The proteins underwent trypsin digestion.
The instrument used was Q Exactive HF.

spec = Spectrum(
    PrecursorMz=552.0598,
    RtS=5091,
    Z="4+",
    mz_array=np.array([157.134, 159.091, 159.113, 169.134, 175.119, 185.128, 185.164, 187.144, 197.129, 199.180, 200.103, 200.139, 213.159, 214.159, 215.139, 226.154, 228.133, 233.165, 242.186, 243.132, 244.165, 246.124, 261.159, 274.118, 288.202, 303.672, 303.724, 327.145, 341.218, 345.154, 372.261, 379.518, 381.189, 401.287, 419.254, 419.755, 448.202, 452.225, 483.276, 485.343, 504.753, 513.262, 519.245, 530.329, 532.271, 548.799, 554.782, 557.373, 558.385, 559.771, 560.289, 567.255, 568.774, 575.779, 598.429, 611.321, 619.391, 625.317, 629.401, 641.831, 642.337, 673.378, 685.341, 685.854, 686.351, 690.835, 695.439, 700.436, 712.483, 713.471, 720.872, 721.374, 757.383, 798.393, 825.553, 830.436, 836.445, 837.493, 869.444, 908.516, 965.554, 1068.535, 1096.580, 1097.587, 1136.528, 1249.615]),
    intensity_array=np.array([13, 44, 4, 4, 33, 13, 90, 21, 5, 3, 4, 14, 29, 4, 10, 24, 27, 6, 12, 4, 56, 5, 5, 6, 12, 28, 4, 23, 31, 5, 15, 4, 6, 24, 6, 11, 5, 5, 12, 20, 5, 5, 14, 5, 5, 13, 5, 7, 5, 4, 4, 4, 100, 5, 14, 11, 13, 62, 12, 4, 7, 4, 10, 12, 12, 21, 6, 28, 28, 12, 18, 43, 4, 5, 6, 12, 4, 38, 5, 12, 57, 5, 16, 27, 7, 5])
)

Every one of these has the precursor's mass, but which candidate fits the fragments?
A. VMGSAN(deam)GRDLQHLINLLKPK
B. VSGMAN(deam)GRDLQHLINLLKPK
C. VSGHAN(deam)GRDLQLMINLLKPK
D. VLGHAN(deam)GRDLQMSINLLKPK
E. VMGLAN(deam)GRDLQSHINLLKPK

Candidate C. Series b and y, matched ions: 7 for A, 7 for B, 17 for C, 8 for D and 7 for E.

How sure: 95%
Matched peaks:
159.113,a2
226.154,y2-H2O
244.165,y2
341.218,INL internal
372.261,y3
379.518,b11+++
381.189,b4
448.202,b9++
452.225,b5
485.343,y4
504.753,b10++
559.771,b11-H2O++
567.255,b6
568.774,b11++
598.429,y5
625.317,b12++
690.835,b13++
695.439,y6-NH3
712.483,y6
825.553,y7
1136.528,b11
1249.615,b12